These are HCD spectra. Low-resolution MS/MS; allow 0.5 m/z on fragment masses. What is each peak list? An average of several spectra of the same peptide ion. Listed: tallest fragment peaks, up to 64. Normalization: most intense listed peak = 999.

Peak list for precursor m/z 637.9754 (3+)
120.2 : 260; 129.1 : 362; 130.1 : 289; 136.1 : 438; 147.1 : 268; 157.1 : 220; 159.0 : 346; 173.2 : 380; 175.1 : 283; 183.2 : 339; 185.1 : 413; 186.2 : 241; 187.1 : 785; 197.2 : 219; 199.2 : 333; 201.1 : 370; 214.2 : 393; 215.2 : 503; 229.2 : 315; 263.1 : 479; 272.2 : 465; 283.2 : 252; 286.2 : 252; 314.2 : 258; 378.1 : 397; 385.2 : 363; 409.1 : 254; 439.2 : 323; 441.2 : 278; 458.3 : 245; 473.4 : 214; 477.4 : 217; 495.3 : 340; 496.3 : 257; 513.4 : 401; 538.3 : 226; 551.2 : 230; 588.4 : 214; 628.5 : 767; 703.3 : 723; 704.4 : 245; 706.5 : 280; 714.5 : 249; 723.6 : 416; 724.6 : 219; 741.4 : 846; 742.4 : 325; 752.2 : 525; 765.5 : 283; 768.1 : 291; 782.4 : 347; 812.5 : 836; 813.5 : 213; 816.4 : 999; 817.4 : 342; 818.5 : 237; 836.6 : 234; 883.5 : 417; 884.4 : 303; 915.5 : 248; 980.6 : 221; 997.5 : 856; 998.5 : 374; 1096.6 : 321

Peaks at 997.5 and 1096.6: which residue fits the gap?
Gap 99.1: valine (V), residue mass 99.1.

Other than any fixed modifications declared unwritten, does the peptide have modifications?
Yes. Modification list: oxidation on M1.

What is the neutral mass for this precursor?
Result 1910.904 Da; calc: (m/z − 1.00728) × 3.

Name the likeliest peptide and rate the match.
M[Oxidation]DDPLDIVNAAIDQHTK (confidence 99%)

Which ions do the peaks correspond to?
[(120.2, "a1"), (129.1, "y1-H2O"), (147.1, "y1"), (263.1, "b2"), (378.1, "b3"), (385.2, "y3"), (458.3, "b8^2"), (513.4, "y4"), (588.4, "b5"), (628.5, "y5"), (703.3, "b6"), (704.4, "b6+i"), (741.4, "y6"), (742.4, "y6+i"), (768.1, "y14^2"), (812.5, "y7"), (813.5, "y7+i"), (816.4, "b7"), (817.4, "b7+i"), (883.5, "y8 or b16^2"), (915.5, "b8"), (997.5, "y9"), (998.5, "y9+i"), (1096.6, "y10")]